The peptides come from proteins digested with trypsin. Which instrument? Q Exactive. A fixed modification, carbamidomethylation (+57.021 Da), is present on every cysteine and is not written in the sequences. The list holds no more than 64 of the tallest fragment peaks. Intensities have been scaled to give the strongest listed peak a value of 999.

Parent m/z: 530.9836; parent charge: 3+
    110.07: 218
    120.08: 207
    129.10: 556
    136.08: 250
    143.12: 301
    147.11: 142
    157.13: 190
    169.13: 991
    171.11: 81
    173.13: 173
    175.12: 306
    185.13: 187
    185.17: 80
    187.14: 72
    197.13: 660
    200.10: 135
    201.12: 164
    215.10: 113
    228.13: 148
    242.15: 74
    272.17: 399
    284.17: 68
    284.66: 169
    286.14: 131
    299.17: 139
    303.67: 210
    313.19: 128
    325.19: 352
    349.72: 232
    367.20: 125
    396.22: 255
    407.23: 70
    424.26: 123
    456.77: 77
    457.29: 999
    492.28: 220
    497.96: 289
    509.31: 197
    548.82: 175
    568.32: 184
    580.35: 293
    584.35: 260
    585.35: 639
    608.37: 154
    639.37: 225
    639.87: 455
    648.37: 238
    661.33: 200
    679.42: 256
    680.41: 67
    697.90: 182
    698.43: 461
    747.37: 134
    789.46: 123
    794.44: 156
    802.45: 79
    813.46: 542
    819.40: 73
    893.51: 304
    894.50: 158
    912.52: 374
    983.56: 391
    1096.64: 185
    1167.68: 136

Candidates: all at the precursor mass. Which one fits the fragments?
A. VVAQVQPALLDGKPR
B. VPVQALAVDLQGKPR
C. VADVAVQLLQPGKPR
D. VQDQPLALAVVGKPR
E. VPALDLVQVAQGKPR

B, i.e. VPVQALAVDLQGKPR. Compare the matched b and y ions: 3 for A, 23 for B, 5 for C, 4 for D and 6 for E.

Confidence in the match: confident, 99%
Labelled peaks: y1 (175.12) | y2 (272.17) | y4 (457.29) | y5 (585.35) | y6 (698.43) | y6^2 (349.72) | y7 (813.46) | y7^2 (407.23) | y8 (912.52) | y8^2 (456.77) | y9 (983.56) | y9^2 (492.28) | y10 (1096.64) | y10^2 (548.82) | y11 (1167.68) | y11^2 (584.35) | y12^2 (648.37) | y13^2 (697.90) | y14^3 (497.96) | b2 (197.13) | b4 (424.26) | b6 (608.37) | b7 (679.42) | b9 (893.51) | y5-NH3 (568.32) | y5-NH3^2 (284.66) | y8-H2O (894.50) | y12-H2O^2 (639.37) | y12-NH3^2 (639.87) | a2 (169.13) | int AV-CO (143.12) | int AL-CO (157.13) | int AV (171.11) | int AL (185.13) | int QA (200.10) | int VD (215.10) | int VQ (228.13) | int LQ (242.15) | int AVD (286.14) | int VQA (299.17) | int QAL (313.19) | int PVQ (325.19) | int PVQA (396.22) | int PVQAL (509.31)